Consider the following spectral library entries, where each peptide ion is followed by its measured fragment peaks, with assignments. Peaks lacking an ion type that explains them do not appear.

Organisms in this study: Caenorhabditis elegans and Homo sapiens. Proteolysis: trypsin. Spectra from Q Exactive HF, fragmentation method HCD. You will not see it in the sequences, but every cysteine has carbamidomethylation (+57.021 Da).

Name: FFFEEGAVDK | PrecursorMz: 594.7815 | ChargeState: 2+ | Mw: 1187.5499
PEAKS
84.045, 4 imm(E-18);
84.081, 7 imm(K-17);
88.040, 1 imm(D);
102.055, 6 imm(E);
120.081, 100 imm(F);
129.102, 11 y1-18;
130.086, 7 y1-17;
147.113, 12 y1;
228.134, 4 int. GAV;
244.130, 3 y2-18;
258.109, 2 int. EGA;
262.138, 6 y2;
267.149, 28 a2;
286.139, 5 int. AVD;
295.144, 6 b2;
361.208, 3 y3;
489.268, 4 y5;
618.310, 3 y6;
747.348, 3 y7;
894.423, 7 y8
//
Match probability: 99%

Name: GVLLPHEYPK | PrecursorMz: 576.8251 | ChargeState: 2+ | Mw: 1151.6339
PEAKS
84.045, 15 imm(E-18);
84.081, 28 imm(K-17);
86.097, 100 imm(L/I);
102.055, 17 imm(E);
110.072, 66 imm(H);
129.103, 63 a2;
130.087, 25 y1-17;
136.076, 55 imm(Y);
147.113, 42 y1;
157.097, 23 b2;
199.181, 12 int. LL-28;
226.156, 4 y2-18;
227.176, 3 int. LL;
235.118, 21 int. PH;
244.167, 13 y2;
249.098, 4 int. HE-18;
267.107, 7 int. HE;
270.181, 34 b3;
337.169, 5 y5^2+;
364.161, 10 int. PHE;
385.693, 16 y6^2+;
407.226, 8 y3;
412.164, 4 int. HEY-18;
430.174, 3 int. HEY;
442.236, 3 y7^2+;
536.269, 8 y4;
673.327, 8 y5;
770.384, 36 y6;
883.459, 5 y7
//
Match probability: 99%

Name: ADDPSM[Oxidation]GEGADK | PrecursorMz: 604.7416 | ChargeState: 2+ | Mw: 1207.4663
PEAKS
84.045, 10 imm(E-18);
84.081, 36 imm(K-17);
102.055, 20 imm(E);
129.102, 90 y1-18;
130.087, 35 y1-17;
147.113, 100 y1;
159.077, 31 a2;
187.072, 43 b2;
274.105, 8 a3;
302.098, 17 b3;
316.150, 9 y3-17;
333.177, 15 y3;
422.199, 18 y9-64^2+;
454.195, 59 y9^2+;
576.263, 20 y6;
659.302, 9 y7-64;
723.303, 13 y7;
746.334, 14 y8-64;
810.326, 18 y8;
843.380, 19 y9-64;
907.386, 22 y9
//
Match probability: 95%

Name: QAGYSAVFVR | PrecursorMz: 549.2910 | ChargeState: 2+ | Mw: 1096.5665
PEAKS
84.045, 13 imm(Q-17);
101.071, 15 a1;
112.087, 11 imm(R-17);
120.081, 32 imm(F);
136.076, 85 imm(Y);
158.094, 6 y1-17;
172.108, 15 a2;
175.119, 100 y1;
182.092, 16 b2-18;
183.076, 9 b2-17;
200.103, 9 b2;
239.114, 7 b3-18;
240.097, 6 b3-17;
258.144, 13 int. SAV;
404.233, 8 y3-17;
421.253, 13 y3;
490.185, 6 b5-17;
520.330, 12 y4;
540.281, 30 prec-18^2+;
591.356, 8 y5;
678.395, 46 y6;
898.476, 32 y8;
969.510, 8 y9
//
Match probability: 99%